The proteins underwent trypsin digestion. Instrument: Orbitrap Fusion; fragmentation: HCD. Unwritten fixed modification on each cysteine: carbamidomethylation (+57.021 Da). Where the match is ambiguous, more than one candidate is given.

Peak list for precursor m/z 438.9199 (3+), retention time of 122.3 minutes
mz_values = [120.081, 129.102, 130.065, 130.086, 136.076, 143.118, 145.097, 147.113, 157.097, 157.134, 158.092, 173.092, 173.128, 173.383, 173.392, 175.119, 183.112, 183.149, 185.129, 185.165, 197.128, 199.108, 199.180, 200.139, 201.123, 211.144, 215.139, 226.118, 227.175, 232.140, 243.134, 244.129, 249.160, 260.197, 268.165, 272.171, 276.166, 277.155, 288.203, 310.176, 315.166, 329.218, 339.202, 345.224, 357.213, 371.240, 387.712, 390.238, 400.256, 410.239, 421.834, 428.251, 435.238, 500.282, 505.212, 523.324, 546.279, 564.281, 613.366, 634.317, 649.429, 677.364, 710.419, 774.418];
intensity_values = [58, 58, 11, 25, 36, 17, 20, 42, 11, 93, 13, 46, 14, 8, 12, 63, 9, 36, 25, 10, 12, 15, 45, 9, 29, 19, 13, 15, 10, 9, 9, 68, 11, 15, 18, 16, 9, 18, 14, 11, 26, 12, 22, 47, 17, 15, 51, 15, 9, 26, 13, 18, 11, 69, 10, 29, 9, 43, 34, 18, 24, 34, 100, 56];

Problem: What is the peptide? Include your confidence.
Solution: ALTAAIPLEM(ox)IR
Confidence: 99%
Also possible: -

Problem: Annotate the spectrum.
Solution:
a2	157.134
y1-NH3	158.092
y1	175.119
b2	185.129
internal TAA-H2O	226.118
internal TAA	244.129
b3-H2O	268.165
y2	288.203
a4	329.218
b4-H2O	339.202
b4	357.213
y3-CH4SO	371.240
y6++	387.712
a5	400.256
b5-H2O	410.239
b5	428.251
y3	435.238
y4-CH4SO	500.282
b6-H2O	523.324
y4	564.281
y5-CH4SO	613.366
y5	677.364
y6-CH4SO	710.419
y6	774.418

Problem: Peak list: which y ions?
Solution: y1, y2, y3, y4, y5 and y6.